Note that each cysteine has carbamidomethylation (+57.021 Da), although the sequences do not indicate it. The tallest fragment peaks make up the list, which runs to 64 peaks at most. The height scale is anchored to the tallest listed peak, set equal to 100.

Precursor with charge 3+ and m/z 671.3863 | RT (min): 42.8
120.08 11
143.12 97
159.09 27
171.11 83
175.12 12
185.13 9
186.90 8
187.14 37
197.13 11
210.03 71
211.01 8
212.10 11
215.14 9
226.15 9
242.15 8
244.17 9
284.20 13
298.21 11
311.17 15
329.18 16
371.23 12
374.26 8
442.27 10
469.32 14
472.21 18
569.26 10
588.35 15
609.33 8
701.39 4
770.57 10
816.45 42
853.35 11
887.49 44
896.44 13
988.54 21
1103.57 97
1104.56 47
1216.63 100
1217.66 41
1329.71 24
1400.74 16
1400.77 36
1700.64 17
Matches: {"GLASAVIALIDTAEVGDLKR": "99%"}
Formula: C88H154N24O29
Calculated monoisotopic mass: 2011.1314 Da
Mass error: +2.8 ppm
Matched intensity: 59%
Bond coverage: 12 of 19
Observed mass: 2011.137 Da
Assignments: 143.12 a2, 171.11 b2, 175.12 y1, 185.13 internal-LA, 242.15 b3, 284.20 internal-AVI, 298.21 internal-IAL, 311.17 b4-H2O, 329.18 b4, 588.35 y5, 816.45 y7, 887.49 y8, 988.54 y9, 1103.57 y10, 1216.63 y11, 1329.71 y12, 1400.77 y13

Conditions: Organism of origin: Acanthamoeba castellanii str. Neff. Cysts bead-beaten, cyst walls purified on Percoll gradient and membrane filtration, reduced, alkylated, trypsin or chymotrypsin digestion; C18 nanoUPLC, 2-40% ACN gradient 40 or 90 min, Q Exactive or Q Exactive HF, data-dependent. Proteolysis: trypsin.